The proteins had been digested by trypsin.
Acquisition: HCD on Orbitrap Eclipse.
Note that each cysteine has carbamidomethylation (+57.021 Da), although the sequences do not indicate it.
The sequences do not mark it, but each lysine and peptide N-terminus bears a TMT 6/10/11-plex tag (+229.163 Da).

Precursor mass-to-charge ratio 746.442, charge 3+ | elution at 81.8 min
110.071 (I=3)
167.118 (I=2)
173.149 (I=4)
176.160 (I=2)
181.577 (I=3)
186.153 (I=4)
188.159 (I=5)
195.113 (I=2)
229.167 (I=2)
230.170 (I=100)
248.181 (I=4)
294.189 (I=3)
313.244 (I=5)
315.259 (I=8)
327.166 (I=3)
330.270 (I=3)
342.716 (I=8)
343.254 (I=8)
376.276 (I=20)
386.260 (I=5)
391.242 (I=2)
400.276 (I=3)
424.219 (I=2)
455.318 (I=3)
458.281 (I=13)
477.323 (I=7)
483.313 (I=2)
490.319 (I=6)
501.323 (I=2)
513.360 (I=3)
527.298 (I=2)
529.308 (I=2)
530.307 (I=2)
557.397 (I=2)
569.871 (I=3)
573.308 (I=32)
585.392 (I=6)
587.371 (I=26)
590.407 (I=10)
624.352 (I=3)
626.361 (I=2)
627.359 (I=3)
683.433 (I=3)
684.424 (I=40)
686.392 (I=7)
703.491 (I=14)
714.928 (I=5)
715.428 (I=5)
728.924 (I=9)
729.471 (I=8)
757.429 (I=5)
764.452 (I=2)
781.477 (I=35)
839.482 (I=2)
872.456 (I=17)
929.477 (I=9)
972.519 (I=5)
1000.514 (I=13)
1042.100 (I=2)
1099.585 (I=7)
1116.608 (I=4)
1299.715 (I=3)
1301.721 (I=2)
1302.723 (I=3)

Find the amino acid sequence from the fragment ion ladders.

The 3+ precursor at m/z 746.442 corresponds to a neutral mass of 2236.304 Da.

y ions, from the C-terminus, starting at water plus a proton (19.018):
y1 376.276: +357.258 = K(+229.16)
y2 490.319: +114.043 = N
y3 587.371: +97.052 = P
y4 684.424: +97.053 = P
y5 781.477: +97.053 = P
Subtracting the last y ion from MH+: 1455.83 = a stretch that the mass alone does not identify

With a proton (1.007) as the starting point, the b ladder from the N-terminus reads:
b1 343.254: +342.247 = L/I with the terminal +229.16
b2 458.281: +115.027 = D
b3 573.308: +115.027 = D
b4 686.392: +113.084 = L/I
b5 757.429: +71.037 = A
b6 872.456: +115.027 = D
b7 929.477: +57.021 = G
b8 1000.514: +71.037 = A
b9 1099.585: +99.071 = V

Between the cleavages of b 1099.585 and y 781.477, by the precursor mass: 357.26 = K(+229.16)

It matches IDDIADGAVKPPPNK, which is 2236.304 Da by calculation. Caveat: nothing in these steps tells L from I.

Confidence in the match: near certain
Matched peaks:
376.28  y(1) +K
490.32  y(2) +N
587.37  y(3) +P
294.19  y(3) 2+
684.42  y(4) +P
342.72  y(4) 2+
781.48  y(5) +P
391.24  y(5) 2+
569.87  y(6) 2+ +K
683.43  y(9) 2+ +GAV
343.25  b(1) +I
458.28  b(2) +D
573.31  b(3) +D
686.39  b(4) +I
757.43  b(5) +A
872.46  b(6) +D
929.48  b(7) +G
1000.51  b(8) +A
1099.59  b(9) +V
728.92  b(10) 2+ +K
764.45  y(5)-NH3
315.26  a(1)
972.52  a(8)
167.12  internal PP-CO
195.11  internal PP
455.32  internal KP
585.39  internal GAVK
230.17  whole tag